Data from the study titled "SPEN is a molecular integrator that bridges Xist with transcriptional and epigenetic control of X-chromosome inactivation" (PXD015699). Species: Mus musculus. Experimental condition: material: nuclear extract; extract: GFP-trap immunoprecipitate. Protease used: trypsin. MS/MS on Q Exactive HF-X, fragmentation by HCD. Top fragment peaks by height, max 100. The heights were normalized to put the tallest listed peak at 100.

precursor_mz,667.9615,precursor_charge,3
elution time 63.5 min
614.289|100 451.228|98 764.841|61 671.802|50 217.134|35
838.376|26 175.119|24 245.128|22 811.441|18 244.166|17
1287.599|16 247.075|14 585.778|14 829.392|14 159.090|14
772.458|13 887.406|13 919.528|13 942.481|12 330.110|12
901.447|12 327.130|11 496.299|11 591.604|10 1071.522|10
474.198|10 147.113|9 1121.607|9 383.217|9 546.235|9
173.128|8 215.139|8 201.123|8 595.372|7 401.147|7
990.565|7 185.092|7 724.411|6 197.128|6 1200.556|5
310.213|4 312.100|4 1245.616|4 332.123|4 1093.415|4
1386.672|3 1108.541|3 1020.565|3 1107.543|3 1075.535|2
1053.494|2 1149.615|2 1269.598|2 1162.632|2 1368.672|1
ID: GGDPFWDGPGDPMRGGPMR
Certainty: fairly high
Modified residues: none; Molecular formula: C86H124N26O26S2; Theoretical neutral mass: 2000.8622 Da; Mass error: +0.3 ppm; Intensity explained: 63%; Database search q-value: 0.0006; Organism: Mus musculus; Order not shown by the fragments: G1-D3, P9-D11, P12-M18
Peaks accounted for: immonium W = 159.090, y_1+ = 175.119, internal PF-CO = 217.134, internal PF = 245.128, b_4+ = 327.130, internal GDPM = 401.147, y_8++ = 451.228, b_5+ = 474.198, internal DPFW = 546.235, y_11++ = 585.778, y_16+++ = 591.604, y_12++ = 614.289, y_13++ = 671.802, y_14++ = 764.841, y_15++ = 838.376, y_8+ = 901.447